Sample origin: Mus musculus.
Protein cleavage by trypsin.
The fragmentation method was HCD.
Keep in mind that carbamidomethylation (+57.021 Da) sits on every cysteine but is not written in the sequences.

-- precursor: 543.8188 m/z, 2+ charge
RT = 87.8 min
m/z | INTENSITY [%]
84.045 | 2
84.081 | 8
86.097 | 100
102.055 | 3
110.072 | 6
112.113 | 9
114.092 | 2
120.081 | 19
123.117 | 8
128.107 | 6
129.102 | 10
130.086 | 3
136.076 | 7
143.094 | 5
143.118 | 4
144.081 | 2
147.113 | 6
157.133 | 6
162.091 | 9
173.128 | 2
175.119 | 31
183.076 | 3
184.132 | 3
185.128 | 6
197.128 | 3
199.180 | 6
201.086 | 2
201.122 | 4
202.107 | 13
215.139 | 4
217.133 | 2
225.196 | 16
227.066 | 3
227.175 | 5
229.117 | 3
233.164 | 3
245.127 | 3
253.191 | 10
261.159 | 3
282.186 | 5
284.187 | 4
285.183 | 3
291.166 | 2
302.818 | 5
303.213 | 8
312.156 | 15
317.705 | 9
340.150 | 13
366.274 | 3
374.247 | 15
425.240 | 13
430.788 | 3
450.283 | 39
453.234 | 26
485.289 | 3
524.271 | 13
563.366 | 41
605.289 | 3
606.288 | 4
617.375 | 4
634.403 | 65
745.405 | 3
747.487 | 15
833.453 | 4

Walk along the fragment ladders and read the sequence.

Precursor record: m/z 543.8188 | charge 2+ | neutral mass 1085.623 Da.

y ladder, starting at 19.018 for water plus a proton, read from the C-terminus:
y1 175.119: +156.101 = R
y2 303.213: +128.094 = K
y3 450.283: +147.070 = F
y4 563.366: +113.083 = L/I
y5 634.403: +71.037 = A
y6 747.487: +113.084 = L/I
Going from the last y ion to the whole peptide (MH+): 339.14 = a stretch of undetermined residues

b ions: N-terminus first, starting mass one proton (1.007):
b? 227.066: +226.059 = a stretch of undetermined residues
b? 340.150: +113.084 = L/I
b? 453.234: +113.084 = L/I
b? 524.271: +71.037 = A

These singly charged ions give only part of the sequence: [226.059]LLALFKR. L stands for leucine or isoleucine, which have the same mass.

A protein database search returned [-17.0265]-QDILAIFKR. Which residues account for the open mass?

[-17.0265]-QD weighs 226.059, for the gap of 226.059.
Peptide mass: 1085.623 Da (calculated).

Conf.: 0.99
Peak assignments:
175.119,y1
303.213,y2
450.283,y3
563.366,y4
282.186,y4(2+)
634.403,y5
317.705,y5(2+)
747.487,y6
374.247,y6(2+)
430.788,y7(2+)
227.066,b2
340.150,b3
453.234,b4
524.271,b5
617.375,y5-NH3
84.045,a1
312.156,a3
425.240,a4
157.133,int. LA-CO
185.128,int. LA
199.180,int. IL-CO
201.122,int. DI-CO
227.175,int. IL
229.117,int. DI
233.164,int. IF-CO
261.159,int. IF
84.081,K-NH3 immonium
86.097,L/I immonium
120.081,F immonium